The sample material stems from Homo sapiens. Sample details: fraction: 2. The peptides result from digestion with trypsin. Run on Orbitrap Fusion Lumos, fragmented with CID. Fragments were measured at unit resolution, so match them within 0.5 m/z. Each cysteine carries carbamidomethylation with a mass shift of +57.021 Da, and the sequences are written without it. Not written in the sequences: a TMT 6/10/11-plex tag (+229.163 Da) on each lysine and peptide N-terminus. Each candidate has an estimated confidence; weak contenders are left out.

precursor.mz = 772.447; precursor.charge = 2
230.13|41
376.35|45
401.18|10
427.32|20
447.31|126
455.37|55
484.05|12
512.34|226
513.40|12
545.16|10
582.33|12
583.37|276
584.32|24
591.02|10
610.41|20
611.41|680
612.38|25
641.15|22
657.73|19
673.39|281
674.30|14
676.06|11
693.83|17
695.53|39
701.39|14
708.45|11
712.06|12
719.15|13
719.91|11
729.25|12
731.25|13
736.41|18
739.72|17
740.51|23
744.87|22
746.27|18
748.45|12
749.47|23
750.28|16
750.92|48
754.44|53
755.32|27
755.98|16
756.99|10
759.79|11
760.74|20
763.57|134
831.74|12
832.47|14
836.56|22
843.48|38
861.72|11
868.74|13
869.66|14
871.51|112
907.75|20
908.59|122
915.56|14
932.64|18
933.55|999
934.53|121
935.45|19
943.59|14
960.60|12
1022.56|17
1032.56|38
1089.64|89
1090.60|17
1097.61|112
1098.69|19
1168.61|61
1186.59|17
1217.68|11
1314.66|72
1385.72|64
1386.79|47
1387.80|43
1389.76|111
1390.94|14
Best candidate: PQGVPYPEAK (0.99)
Elemental formula: C66[13C]8H116N14[15N]2O19
Monoisotopic mass: 1542.8812 Da
Intensity explained: 72%
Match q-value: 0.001
Source protein: Heat shock protein 105 kDa (HSPH1, Q92598)
Species: Homo sapiens
Order not fixed by the main ion series: P1-Q2, P7-E8
Identified fragments: 376.35: y1 | 447.31: y2 | 455.37: b2 | 512.34: b3 | 513.40: b3 iso1 | 583.37: a4 | 611.41: b4 | 612.38: b4 iso1 | 673.39: y4 | 674.30: y4 iso1 | 763.57: parent-H2O 2+ | 836.56: y5 | 843.48: a6 | 871.51: b6 | 933.55: y6 | 934.53: y6 iso1 | 1032.56: y7 | 1089.64: y8 | 1090.60: y8 iso1 | 1097.61: b8 | 1098.69: b8 iso1 | 1168.61: b9